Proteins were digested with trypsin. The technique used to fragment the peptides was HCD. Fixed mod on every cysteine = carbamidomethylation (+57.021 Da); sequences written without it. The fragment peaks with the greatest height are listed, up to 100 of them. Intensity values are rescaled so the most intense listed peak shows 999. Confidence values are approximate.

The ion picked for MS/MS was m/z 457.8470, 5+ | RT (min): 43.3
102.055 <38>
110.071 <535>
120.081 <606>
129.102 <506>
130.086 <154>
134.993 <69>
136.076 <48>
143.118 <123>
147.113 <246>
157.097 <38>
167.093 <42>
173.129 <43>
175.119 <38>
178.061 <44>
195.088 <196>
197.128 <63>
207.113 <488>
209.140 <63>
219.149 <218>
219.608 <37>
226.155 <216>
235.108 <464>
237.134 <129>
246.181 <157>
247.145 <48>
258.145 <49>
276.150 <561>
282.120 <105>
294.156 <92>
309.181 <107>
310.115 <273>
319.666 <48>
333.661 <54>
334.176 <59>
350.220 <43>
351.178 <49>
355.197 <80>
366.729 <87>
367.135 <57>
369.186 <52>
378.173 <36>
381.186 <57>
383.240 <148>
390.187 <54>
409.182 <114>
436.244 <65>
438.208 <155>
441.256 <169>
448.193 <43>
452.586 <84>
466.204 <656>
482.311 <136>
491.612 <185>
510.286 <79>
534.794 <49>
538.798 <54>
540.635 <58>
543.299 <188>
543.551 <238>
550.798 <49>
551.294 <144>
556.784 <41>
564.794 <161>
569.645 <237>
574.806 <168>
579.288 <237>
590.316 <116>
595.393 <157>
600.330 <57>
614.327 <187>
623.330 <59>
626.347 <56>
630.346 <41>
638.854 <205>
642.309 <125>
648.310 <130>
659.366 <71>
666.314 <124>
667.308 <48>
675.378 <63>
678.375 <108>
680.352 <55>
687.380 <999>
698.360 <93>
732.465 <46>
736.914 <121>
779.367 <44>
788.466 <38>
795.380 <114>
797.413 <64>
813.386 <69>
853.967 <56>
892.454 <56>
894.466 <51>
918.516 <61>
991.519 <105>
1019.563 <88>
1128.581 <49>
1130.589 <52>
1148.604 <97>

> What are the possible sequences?
  N(deam)GHVGISFVPKETGEHLVHVK [99%]

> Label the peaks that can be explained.
ion	m/z
immonium E	102.055
immonium H	110.071
immonium F	120.081
y1-H2O	129.102
y1-NH3	130.086
y1	147.113
internal VG	157.097
internal GH-CO	167.093
internal GH	195.088
internal VP	197.128
internal SF-CO	207.113
internal HV-CO	209.140
internal FV-CO	219.149
internal PK	226.155
internal SF	235.108
internal HV	237.134
y2	246.181
internal FV	247.145
internal KE	258.145
a3	282.120
internal GHV	294.156
b3	310.115
b7^2	333.661
internal SFV	334.176
internal HLV	350.220
internal GHVG	351.178
internal PKE	355.197
y6^2	366.729
a4	381.186
y3	383.240
b4	409.182
a5	438.208
b5-H2O	448.193
b5	466.204
y4	482.311
y13^3	491.612
y9^2	510.286
y14^3	540.635
a6	551.294
y15^3	569.645
y10^2	574.806
b6	579.288
y5	595.393
y17^3	626.347
y11-NH3^2	630.346
y11^2	638.854
internal PKETGE	642.309
b7-H2O	648.310
y18^3	659.366
b7	666.314
y12-H2O^2	678.375
y12^2	687.380
y13^2	736.914
b8-H2O	795.380
b8	813.386
y15^2	853.967
y8	918.516
y9	1019.563
y10-H2O	1130.589
y10	1148.604

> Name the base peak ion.
mz=687.380; ion=y12^2; description=the last 12 residues (PKETGEHLVHVK), charge 2+

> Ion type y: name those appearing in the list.
y1, y2, y3, y4, y5, y6, y8, y9, y10, y11, y12, y13, y14, y15, y17 and y18.

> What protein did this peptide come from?
Filamin-A (FLNA, P21333), residues 2004 to 2024.